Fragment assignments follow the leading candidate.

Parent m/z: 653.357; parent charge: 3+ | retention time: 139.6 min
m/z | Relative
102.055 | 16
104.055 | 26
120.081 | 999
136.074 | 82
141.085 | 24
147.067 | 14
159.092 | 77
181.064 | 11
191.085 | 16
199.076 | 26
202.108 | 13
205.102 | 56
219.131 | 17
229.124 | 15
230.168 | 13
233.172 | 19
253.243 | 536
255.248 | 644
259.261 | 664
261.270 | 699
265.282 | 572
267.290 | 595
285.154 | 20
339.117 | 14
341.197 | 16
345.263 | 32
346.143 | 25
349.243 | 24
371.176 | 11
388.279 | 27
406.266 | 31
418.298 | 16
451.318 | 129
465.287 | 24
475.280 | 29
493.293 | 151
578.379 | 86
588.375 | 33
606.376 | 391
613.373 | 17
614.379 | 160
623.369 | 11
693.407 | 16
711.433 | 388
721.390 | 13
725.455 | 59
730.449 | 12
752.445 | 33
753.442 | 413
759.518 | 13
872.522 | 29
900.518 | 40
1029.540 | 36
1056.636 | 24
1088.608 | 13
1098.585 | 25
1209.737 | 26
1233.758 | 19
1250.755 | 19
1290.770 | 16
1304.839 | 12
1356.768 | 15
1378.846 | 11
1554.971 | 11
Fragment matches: 451.318: y1+ +K[TMTpro], 614.379: y2+ +Y, 711.433: y3+ +P, 406.266: b1+ +[TMTpro]-T, 493.293: b2+ +S, 606.376: b3+ +I, 753.442: b4+ +F, 900.518: b5+ +F, 1029.540: b6+ +E, 475.280: b2-H2O+, 1098.585: b7-H2O+, 578.379: a3+, 872.522: a5+, 102.055: imm E, 104.055: imm M, 120.081: imm F, 136.074: imm Y
Proposed peptides:
#1 [TMTpro]-TSIFFESMPYK[TMTpro] (prob. 99%)
Calculated mass: 1957.0516 Da
Share of listed intensity explained: 40%
Cleavages seen: 9 of 10
Cleavage: one end was not made by the enzyme

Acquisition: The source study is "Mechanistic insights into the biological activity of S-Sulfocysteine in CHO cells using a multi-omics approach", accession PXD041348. The sample was sourced from Cricetulus griseus. Sample conditions: run type: fraction series; strain: CHO-K1 GS; material: cells; extract: tryptic peptides, high pH reversed-phase fraction; fraction: fraction 4. Protease: trypsin. Analysis was carried out on timsTOF Pro.